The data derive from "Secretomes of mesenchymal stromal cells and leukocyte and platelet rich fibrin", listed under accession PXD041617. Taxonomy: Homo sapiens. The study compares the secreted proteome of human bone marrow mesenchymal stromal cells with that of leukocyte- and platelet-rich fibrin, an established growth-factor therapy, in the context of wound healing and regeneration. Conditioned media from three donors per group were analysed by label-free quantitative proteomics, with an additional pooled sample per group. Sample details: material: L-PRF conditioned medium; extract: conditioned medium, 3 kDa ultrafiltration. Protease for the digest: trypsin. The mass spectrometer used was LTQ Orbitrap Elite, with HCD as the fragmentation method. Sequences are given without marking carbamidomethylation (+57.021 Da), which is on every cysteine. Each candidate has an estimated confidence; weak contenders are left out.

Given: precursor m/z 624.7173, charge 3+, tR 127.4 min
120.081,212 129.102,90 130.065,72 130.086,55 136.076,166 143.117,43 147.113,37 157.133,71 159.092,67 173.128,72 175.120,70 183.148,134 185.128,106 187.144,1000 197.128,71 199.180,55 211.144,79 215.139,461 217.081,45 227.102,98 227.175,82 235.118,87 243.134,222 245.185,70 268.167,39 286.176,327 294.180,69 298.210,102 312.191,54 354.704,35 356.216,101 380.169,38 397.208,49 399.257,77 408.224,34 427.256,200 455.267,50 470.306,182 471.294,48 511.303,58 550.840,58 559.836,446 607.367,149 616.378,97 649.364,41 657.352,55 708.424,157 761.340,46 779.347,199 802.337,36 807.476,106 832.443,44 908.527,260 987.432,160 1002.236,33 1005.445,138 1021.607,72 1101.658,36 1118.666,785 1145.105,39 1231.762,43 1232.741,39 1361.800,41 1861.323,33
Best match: TIALLEIPLTVTHPVVR
Posterior probability: 99%
Precursor error: +3.0 ppm; Intensity explained: 74%; Protein match: Alpha-2-macroglobulin (A2M, P01023); Residues: 1106-1122; Organism: Homo sapiens; Residues whose order the peaks leave open: T1-I2, L5-E6, P14-V16
Ion assignments:
157.133 internal IA-CO
175.120 y1
183.148 internal IP-CO
185.128 internal IA
187.144 a2
197.128 b2-H2O
199.180 internal LL-CO
211.144 internal IP
215.139 b2
227.175 internal LL
235.118 internal HP
243.134 internal LE
268.167 b3-H2O
286.176 b3
294.180 internal PLT-H2O
298.210 internal IAL
312.191 internal PLT
354.704 y6 2+
356.216 internal LLE
399.257 b4
427.256 internal ALLE
470.306 y4
511.303 y9 2+
550.840 y10-H2O 2+
559.836 y10 2+
607.367 y5
616.378 y11 2+
649.364 internal PLTVTH
708.424 y6
807.476 y7
908.527 y8
1021.607 y9
1101.658 y10-NH3
1118.666 y10
1231.762 y11